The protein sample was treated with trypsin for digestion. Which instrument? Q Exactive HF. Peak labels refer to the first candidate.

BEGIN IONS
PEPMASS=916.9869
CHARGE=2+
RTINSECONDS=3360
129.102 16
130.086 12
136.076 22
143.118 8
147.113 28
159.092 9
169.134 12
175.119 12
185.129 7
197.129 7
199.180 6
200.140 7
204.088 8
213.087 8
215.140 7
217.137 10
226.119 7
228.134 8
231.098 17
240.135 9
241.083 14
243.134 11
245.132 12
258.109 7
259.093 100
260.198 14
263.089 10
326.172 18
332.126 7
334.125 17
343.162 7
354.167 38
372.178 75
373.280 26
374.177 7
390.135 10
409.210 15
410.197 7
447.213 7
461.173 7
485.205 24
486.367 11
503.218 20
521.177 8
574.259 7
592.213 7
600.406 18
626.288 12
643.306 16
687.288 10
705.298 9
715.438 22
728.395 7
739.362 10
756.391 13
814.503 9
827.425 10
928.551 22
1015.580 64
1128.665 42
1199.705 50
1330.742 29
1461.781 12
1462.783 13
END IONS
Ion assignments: 147.113 (y1), 260.198 (y2), 373.280 (y3), 486.367 (y4), 600.406 (y5), 715.438 (y6), 814.503 (y7), 928.551 (y8), 1015.580 (y9), 1128.665 (y10), 1199.705 (y11), 1330.742 (y12), 1461.781 (y13), 259.093 (b2), 372.178 (b3), 503.218 (b4), 705.298 (b6), 129.102 (y1-H2O), 130.086 (y1-NH3), 241.083 (b2-H2O), 354.167 (b3-H2O), 485.205 (b4-H2O), 687.288 (b6-H2O), 231.098 (a2), 185.129 (internal-AL), 200.140 (internal-NI-CO), 215.140 (internal-EI-CO), 217.137 (internal-IM-CO), 228.134 (internal-NI), 243.134 (internal-EI), 245.132 (internal-IM), 263.089 (internal-MM), 334.125 (internal-MMA), 343.162 (internal-DNI), 374.177 (internal-EIM), 447.213 (internal-IMMA), 1462.783 (y13 13C)
ID: EEIMMALSNVDNILIK
How sure: 99%
PTMs: none
Monoisotopic mass: 1831.9424 Da
Matched intensity: 75%
Bonds covered: 14 of 15
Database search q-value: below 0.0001
Neutral mass: 1831.959 Da
Order taken from the database: none